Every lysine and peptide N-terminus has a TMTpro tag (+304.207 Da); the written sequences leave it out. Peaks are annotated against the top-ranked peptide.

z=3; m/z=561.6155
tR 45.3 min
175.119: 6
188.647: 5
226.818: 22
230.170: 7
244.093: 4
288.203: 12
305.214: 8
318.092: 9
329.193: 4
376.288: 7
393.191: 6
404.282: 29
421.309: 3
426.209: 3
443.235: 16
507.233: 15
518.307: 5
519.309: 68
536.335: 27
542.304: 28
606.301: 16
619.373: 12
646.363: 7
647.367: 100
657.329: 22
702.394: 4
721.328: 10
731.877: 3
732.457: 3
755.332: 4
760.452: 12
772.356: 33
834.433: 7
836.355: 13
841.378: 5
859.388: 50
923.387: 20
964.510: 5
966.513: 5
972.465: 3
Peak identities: 175.119 = y1, 244.093 = int(DQ), 305.214 = whole tag, 318.092 = int(SN(+0.98)D), 329.193 = y3-CH4SO, 376.288 = a1, 393.191 = y3, 404.282 = b1, 443.235 = y4-CH4SO, 507.233 = y4, 519.309 = b2, 542.304 = y5-CH4SO, 606.301 = y5, 619.373 = a3, 647.367 = b3, 657.329 = y6-CH4SO, 721.328 = y6, 732.457 = a4, 760.452 = b4, 772.356 = y7-CH4SO, 836.355 = y7, 859.388 = y8-CH4SO, 923.387 = y8
Sequence: VDQLSN(+0.98)DVNAM(+15.99)R
Confidence: confident, 99%
Modifications: deamidation on N6 and oxidation on M11; Monoisotopic mass: 1681.8266 Da; Matched intensity: 79%; Bonds covered: 10 of 11; Precursor neutral mass: 1681.825 Da

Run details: Digest: trypsin. Instrument of acquisition: Orbitrap Fusion Lumos.